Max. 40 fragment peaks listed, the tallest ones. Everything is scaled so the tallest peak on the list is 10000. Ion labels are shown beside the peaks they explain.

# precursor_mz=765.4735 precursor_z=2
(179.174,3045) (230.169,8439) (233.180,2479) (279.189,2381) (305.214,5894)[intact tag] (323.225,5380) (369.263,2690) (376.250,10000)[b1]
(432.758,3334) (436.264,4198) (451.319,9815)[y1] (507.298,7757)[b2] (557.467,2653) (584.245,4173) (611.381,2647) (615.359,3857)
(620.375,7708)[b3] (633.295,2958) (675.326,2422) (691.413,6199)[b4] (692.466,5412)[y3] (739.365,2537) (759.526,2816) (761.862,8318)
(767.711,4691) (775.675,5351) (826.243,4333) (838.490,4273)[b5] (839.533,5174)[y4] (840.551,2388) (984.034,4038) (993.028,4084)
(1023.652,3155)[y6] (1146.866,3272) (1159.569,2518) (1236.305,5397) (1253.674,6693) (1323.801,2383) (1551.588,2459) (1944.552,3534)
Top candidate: [TMTpro]-AMLAFLQK[TMTpro] (0.99)
Formula: C59[13C]14H122N12[15N]4O16S
Explained intensity: 36%
Bond coverage: 6 of 7
Species: Homo sapiens
Neutral mass: 1528.932 Da
Stretches of unproven order: L6-Q7

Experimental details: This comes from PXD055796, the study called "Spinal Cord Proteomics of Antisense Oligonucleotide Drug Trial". The sample material stems from Homo sapiens. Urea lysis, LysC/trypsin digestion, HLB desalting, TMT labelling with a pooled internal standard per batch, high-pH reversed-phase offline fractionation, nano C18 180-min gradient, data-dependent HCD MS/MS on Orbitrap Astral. The sample: run type: fraction series; material: spinal cord tissue; extract: high-pH reversed-phase peptide fraction; fraction: 55. Enzymatic digestion was performed using trypsin. Which instrument and fragmentation? Orbitrap Astral and HCD.